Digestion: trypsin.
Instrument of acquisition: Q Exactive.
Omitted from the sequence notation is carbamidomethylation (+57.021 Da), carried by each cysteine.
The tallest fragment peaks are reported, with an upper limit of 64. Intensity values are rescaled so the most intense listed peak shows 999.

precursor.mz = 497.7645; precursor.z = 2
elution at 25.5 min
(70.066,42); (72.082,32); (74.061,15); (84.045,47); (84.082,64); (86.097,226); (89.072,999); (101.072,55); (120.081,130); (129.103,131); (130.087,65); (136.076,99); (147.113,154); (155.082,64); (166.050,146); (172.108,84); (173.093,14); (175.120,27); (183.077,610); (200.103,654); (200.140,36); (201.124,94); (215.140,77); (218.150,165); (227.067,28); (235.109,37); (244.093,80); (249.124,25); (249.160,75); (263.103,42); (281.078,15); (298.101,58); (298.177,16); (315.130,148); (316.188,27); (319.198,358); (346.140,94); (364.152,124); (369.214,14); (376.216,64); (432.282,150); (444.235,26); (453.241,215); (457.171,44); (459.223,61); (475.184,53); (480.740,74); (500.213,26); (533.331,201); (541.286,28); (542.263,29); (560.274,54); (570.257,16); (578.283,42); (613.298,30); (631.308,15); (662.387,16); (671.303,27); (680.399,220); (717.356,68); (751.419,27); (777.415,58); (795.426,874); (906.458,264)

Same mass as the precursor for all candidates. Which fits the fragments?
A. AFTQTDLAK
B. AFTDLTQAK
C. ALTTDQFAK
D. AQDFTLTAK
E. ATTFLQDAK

Best fit: D

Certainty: very high, 99%
Fragment annotation:
74.06 → imm T
84.05 → imm Q-NH3
84.08 → imm K-NH3
86.10 → imm L/I
101.07 → imm Q
120.08 → imm F
129.10 → y1-H2O
130.09 → y1-NH3
147.11 → y1
155.08 → int. TA-H2O
172.11 → a2
173.09 → int. TA
183.08 → b2-NH3
200.10 → b2
200.14 → y2-H2O
201.12 → y2-NH3
215.14 → int. TL
218.15 → y2
235.11 → int. DF-CO
244.09 → int. QD
249.12 → int. FT
263.10 → int. DF
298.10 → b3-NH3
298.18 → int. TLT-H2O
315.13 → b3
316.19 → int. TLT
319.20 → y3
346.14 → int. DFT-H2O
364.15 → int. DFT
432.28 → y4
453.24 → y8-H2O(2+)
533.33 → y5
662.39 → y6-H2O
680.40 → y6
777.42 → y7-H2O
795.43 → y7
906.46 → y8-NH3